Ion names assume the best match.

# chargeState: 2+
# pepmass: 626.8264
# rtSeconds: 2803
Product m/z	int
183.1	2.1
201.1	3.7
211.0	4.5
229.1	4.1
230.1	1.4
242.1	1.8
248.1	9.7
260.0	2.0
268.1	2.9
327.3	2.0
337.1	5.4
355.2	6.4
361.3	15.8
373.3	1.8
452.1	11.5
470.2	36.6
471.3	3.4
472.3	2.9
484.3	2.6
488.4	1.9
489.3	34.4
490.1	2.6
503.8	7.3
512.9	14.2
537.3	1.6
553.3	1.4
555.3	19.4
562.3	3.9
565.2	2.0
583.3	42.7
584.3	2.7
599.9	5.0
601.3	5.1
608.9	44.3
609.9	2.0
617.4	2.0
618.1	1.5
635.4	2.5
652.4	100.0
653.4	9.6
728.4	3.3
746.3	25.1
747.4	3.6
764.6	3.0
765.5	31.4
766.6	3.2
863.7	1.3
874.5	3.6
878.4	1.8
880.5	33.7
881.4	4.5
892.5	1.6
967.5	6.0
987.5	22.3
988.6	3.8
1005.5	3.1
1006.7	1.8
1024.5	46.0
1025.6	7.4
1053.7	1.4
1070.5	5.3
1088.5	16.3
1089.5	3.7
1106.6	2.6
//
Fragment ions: 652.4 (y5); 1024.5 (y9); 583.3 (b6-H2O); 470.2 (b5-H2O); 489.3 (y4); 880.5 (y7); 765.5 (y6); 746.3 (b7-H2O); 987.5 (b9-H2O); 1088.5 (b10-H2O); 361.3 (y3); 512.9 (y9++); 248.1 (y2); 653.4 (y5 iso1); 1025.6 (y9 iso1); 355.2 (b4-H2O); 967.5 (y8); 601.3 (b6); 211.0 (b2-H2O); 881.4 (y7 iso1); 229.1 (b2); 562.3 (y10++); 201.1 (a2); 874.5 (b8-H2O); 766.6 (y6 iso1); 1005.5 (b9); 268.1 (b3-H2O); 484.3 (y8++); 635.4 (y5-NH3); 1006.7 (b9 iso1)
Plausible peptides:
  EVGSDIYQLTK [near certain]
PTMs: none | Formula: C55H89N13O20 | Theoretical neutral mass: 1251.6347 Da | Precursor error: +2.8 ppm | Matched intensity: 76% | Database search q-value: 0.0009

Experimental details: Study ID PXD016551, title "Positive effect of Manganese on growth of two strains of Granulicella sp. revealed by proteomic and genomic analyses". The origin of the sample is Granulicella sp. The sample: strain: WH15; genome: CP042596; material: cells (cytosolic protein extract); time: day 4 of growth; medium: PSYL5 medium. The peptides result from digestion with trypsin. MS instrument: LTQ Orbitrap Velos | fragmentation: CID. MS2 resolution: low (0.5 m/z tolerance).